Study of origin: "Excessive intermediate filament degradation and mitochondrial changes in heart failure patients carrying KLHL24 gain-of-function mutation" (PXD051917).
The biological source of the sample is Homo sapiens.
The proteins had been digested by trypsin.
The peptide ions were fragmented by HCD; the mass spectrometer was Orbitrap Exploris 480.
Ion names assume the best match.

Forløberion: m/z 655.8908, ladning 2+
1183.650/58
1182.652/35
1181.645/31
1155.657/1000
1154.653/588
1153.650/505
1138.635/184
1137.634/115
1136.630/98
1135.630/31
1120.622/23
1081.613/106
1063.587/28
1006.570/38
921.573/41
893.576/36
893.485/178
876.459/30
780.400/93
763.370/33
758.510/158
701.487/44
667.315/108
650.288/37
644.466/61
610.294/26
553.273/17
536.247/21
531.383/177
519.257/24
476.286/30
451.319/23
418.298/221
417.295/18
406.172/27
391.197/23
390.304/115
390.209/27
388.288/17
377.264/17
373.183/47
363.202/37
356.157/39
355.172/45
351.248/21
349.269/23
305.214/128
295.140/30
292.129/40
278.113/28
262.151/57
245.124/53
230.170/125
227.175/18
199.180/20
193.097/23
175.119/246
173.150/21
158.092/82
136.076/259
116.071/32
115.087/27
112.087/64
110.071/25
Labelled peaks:
ion	m/z
y1 +R	175.119
y2 +S	262.151
y3 +Q	390.209
y4 +Y	553.273
y5 +G	610.294
y6 +G	667.315
y7 +L	780.400
y8 +L	893.485
b1 +(+304.21)-I	418.298
b2 +L	531.383
b3 +L	644.466
b4 +G	701.487
b5 +G	758.510
b6 +Y	921.573
y1-NH3	158.092
y2-NH3	245.124
y3-NH3	373.183
y4-NH3	536.247
y6-NH3	650.288
y7-NH3	763.370
y8-NH3	876.459
a1	390.304
a6	893.576
int GGY	278.113
int LGGY	391.197
int GGYQ	406.172
imm R-NH3	112.087
imm Y	136.076
intact tag	305.214
ID: (+304.21)-ILLGGYQSR
ID confidence: 99%
Modified residues: a TMTpro tag on the N-terminus | Monoisotopic mass: 1309.7679 Da | Mass error: -0.6 ppm | Share of listed intensity explained: 41% | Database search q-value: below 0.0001 | Protein match: Cell division cycle 5-like protein (CDC5L, Q99459) | Protein positions: 719-727 | Organism: Homo sapiens | Observed mass: 1309.767 Da | Stretches of unproven order: none